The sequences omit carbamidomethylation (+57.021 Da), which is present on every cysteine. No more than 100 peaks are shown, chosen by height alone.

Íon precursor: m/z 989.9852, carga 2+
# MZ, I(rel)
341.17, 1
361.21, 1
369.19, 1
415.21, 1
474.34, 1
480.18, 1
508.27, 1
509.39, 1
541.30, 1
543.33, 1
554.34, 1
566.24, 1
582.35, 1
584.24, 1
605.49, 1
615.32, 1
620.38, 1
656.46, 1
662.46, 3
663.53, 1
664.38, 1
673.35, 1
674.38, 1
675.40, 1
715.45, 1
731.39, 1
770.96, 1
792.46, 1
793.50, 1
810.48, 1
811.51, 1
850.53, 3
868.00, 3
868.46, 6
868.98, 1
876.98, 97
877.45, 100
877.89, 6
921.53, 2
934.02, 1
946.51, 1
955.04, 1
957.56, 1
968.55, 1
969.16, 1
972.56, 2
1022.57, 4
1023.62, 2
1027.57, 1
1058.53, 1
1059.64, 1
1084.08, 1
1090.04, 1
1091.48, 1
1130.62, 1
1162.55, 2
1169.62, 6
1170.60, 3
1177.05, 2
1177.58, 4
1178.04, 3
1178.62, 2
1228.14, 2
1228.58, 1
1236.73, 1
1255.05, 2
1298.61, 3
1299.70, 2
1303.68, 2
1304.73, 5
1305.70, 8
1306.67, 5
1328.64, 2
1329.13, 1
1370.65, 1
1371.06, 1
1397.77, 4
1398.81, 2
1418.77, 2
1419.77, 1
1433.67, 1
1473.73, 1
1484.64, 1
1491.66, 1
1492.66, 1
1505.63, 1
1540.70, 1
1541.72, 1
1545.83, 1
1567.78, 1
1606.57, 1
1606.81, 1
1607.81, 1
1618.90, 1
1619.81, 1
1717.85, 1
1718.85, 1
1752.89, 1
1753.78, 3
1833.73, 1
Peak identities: 662.46 -> y6, 850.53 -> y8, 921.53 -> y9, 1022.57 -> y10, 1298.61 -> y12, 876.98 -> y17++, 868.00 -> y17-H2O++, 663.53 -> y6 isotope, 1023.62 -> y10 isotope
Best match: LIPDGNAEFTAGMGMLVDK
Reliability: 90%
Alternative assignments: none
Molecular formula: C86H139N21O28S2
Calculated mass: 1977.9540 Da
Mass error: +0.9 ppm
Bonds covered: 6 of 18
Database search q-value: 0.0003

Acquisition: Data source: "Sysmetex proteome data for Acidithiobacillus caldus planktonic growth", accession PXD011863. Sample organism: Acidithiobacillus caldus. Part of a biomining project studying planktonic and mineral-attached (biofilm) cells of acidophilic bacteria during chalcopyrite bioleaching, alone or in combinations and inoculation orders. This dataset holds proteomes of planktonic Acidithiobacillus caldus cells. Experimental condition: material: planktonic cells. The proteins had been digested by trypsin. Source instrument: LTQ Orbitrap Elite. The fragment scans are low resolution (about ±0.5 m/z).